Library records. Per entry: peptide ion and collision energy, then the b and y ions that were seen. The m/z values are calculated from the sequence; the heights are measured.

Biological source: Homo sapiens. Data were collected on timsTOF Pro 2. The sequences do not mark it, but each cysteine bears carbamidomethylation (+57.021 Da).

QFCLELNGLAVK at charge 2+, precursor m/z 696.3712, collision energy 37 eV
276.1343 682 b2
317.2183 79 y3
430.3024 190 y4
436.1649 285 b3
487.3239 611 y5
601.3668 222 y6
678.2916 230 b5
714.4509 999 y7
843.4935 698 y8
956.5775 848 y9
962.4400 658 b8
1116.6082 333 y10
1263.6765 190 y11

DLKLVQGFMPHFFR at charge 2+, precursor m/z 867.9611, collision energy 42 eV
357.2133 999 b3
470.2973 381 b4
569.3657 418 b5
703.3674 381 y5
834.4080 236 y6
1038.4978 400 y8
1129.6074 418 b10
1166.5564 236 y9
1265.6248 254 y10
1378.7089 400 y11

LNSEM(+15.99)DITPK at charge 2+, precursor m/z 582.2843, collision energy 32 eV
244.1656 985 y2
315.1663 736 b3
345.2133 708 y3
458.2973 999 y4
573.3243 638 y5
720.3597 166 y6
920.4030 139 b8
936.4343 555 y8
1050.4772 402 y9

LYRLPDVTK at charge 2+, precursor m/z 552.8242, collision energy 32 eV
347.2289 579 y3
433.2558 710 b3
462.2558 131 y4
546.3398 171 b4
559.3086 894 y5
643.3926 565 b5
758.4196 999 b6
828.4938 460 y7
857.4880 605 b7
958.5356 381 b8
991.5571 145 y8

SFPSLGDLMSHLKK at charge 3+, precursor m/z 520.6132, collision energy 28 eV
275.2078 544 y2
486.2708 721 y8++
514.7815 619 y9++
525.3508 392 y4
571.3235 999 y10++
589.2980 379 b6
612.3828 696 y5
614.8395 594 y11++
663.3659 455 y12++
743.4233 898 y6
856.5073 354 y7
1028.5558 619 y9
1141.6398 341 y10
1228.6719 506 y11

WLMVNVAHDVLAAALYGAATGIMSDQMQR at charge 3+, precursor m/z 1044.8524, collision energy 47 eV
300.1707 378 b2
303.1775 594 y2
431.2112 270 b3
434.2180 135 y3
476.2471 783 b8++
562.2766 702 y4
639.8368 310 b11++
654.8054 594 y12++
675.3553 486 b12++
677.3035 283 y5
710.8739 567 b13++
746.3925 135 b14++
764.3356 716 y6
802.9345 891 b15++
895.3760 338 y7
912.9769 999 b17++
948.4955 904 b18++
1008.4601 135 y8
1065.4816 338 y9
1066.5139 851 b9
1166.5293 540 y10
1237.5664 837 y11
1308.6035 310 y12
1349.7035 135 b12
1365.6250 526 y13
1420.7406 135 b13
1491.7777 446 b14
1528.6882 283 y14

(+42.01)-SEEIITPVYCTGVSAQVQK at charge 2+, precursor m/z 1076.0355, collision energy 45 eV
259.0925 193 b2
275.1714 312 y2
374.2398 57 y3
388.1350 726 b3
501.2191 999 b4
502.2984 62 y4
573.3355 136 y5
614.3032 477 b5
660.3675 227 y6
715.3509 573 b6
911.4720 204 b8
1077.5358 187 y10
1240.5990 375 y11
1436.7202 68 y13
1537.7679 159 y14
1650.8519 369 y15